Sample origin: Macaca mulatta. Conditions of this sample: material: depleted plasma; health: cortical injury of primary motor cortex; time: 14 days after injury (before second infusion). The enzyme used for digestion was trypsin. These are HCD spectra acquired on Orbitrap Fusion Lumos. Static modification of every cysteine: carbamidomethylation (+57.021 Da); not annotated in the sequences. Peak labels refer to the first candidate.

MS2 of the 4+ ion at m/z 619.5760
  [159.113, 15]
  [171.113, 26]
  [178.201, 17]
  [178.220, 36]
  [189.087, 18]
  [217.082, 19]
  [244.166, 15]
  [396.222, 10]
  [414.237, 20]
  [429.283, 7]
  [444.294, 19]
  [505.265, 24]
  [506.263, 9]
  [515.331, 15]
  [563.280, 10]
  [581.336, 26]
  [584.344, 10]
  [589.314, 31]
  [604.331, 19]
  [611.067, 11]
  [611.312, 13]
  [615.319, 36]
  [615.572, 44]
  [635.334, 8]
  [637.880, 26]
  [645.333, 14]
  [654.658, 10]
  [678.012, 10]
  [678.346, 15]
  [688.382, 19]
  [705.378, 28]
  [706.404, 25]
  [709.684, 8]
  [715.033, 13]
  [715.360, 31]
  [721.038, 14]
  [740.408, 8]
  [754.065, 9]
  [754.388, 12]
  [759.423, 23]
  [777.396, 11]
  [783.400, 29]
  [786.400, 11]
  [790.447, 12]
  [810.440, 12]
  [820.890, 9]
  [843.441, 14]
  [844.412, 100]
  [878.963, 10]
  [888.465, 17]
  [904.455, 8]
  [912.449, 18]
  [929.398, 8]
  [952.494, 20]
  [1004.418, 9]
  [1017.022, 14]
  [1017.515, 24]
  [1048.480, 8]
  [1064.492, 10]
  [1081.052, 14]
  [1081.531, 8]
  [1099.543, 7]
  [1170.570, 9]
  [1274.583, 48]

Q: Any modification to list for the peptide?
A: None to report.

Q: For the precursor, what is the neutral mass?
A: It is 2474.275 Da, since (m/z − 1.00728) × 4 gives that value.

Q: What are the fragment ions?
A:
  615.572 precursor-17^4+i
  615.319 precursor-17^4
  581.336 y11^2
  637.880 y12^2
  706.404 y13^2
  1017.515 y18^2+i
  952.494 y17^2
  444.294 y4
  912.449 b16^2
  515.331 y5
  678.346 y18^3
  1017.022 y18^2
  721.038 y19^3
  843.441 y15^2
  1081.052 y19^2
  1064.492 b9
  678.012 b18^3
  878.963 y16^2
  754.065 y20^3
  635.334 y17^3
  904.455 b8

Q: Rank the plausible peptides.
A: KSVQEFANCHLARAPNHAVVAR
Reliability: confident
Probable co-eluting peptide: AVGDKLPECEAVCGKPK, charge 3, m/z 619.98; its peaks: b2 171.113, y2 244.166, y4 429.283, b6 584.344, y5 589.314, y6 688.382, y7 759.423, b8 810.440, y8 888.465, y11 1274.583